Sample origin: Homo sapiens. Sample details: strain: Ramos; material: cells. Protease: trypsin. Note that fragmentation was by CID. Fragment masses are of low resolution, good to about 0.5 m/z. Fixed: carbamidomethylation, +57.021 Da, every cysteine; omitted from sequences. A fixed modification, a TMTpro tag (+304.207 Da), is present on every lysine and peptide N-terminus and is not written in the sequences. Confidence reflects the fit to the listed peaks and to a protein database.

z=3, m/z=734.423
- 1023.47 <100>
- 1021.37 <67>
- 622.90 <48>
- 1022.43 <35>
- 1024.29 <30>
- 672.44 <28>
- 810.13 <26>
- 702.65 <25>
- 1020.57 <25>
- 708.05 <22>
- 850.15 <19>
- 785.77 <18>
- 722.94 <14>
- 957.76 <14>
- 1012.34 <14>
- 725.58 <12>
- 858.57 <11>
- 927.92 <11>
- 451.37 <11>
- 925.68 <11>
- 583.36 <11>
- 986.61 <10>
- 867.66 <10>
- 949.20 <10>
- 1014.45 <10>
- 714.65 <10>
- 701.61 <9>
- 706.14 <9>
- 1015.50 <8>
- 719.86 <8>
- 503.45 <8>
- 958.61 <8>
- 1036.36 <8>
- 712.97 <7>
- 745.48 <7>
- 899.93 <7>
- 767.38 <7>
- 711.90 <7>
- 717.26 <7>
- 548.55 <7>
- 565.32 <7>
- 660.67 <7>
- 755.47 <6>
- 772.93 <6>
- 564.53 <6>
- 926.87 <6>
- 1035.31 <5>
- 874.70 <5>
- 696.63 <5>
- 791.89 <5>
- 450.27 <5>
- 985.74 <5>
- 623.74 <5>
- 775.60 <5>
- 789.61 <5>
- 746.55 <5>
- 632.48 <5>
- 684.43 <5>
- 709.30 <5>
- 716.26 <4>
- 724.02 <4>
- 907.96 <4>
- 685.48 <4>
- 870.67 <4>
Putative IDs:
1) YDKNDVILEVTAGR (0.99)
Modifications: only the fixed ones
Intensity explained: 27%
Bonds covered: 9 of 13
Protein match: Peptide chain release factor 1, mitochondrial (MTRF1, O75570)
Location: 180-193
Measured neutral mass: 2200.247 Da
Order not shown by the fragments: K3-D5, V10-A12
Annotation: 622.90: b(5)++, 672.44: b(6)++, 810.13: y(12)++, 850.15: b(9)++, 785.77: b(8)++, 957.76: y(9), 858.57: y(8), 583.36: b(2), 867.66: y(13)++, 1014.45: b(13)++, 503.45: y(5), 958.61: y(9) isotope, 745.48: y(7), 985.74: b(12)++, 632.48: y(6)